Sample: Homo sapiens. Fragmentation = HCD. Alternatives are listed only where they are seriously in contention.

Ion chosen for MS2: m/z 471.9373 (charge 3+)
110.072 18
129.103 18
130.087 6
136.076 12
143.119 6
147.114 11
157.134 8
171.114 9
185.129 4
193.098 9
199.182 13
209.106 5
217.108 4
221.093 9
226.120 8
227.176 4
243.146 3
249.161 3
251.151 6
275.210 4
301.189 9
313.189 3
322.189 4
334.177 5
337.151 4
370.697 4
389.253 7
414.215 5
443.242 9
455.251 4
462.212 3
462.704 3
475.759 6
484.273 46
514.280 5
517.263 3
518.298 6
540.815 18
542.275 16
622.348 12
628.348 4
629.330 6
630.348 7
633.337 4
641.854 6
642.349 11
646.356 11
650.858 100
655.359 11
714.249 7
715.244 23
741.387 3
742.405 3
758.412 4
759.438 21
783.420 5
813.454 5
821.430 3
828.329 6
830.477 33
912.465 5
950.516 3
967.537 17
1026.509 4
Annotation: y1 +K 147.11, y2 +K 275.21, y3 +N 389.25, y4 +E 518.30, y5 +Q 646.36, y6 +I 759.44, y7 +A 830.48, y8 +H 967.54, y8++ 484.27, y9++ +L 540.82, y10++ +Y 622.35, y11++ +G 650.86, b2 +IG 171.11, b3 +Y 334.18, b6 +LHA 655.36, y1-H2O 129.10, y1-NH3 130.09, y5-H2O 628.35, y5-NH3 629.33, y7-NH3 813.45, y8-NH3 950.52, y8-NH3++ 475.76, y11-H2O++ 641.85, y11-NH3++ 642.35, a2 143.12, int AI-CO 157.13, int AI 185.13, int GY-CO 193.10, int HA 209.11, int GY 221.09, int NK 243.15, int LH 251.15, int AIQ 313.19, int LHA 322.19, int YLH 414.22, immonium H 110.07, immonium Y 136.08
Possible peptides: {"IGYLHAIQENKK": "confident, 99%"}
PTMs: none | Elemental formula: C64H104N18O18 | Theoretical neutral mass: 1412.7776 Da | Organism: Homo sapiens | Observed mass: 1412.790 Da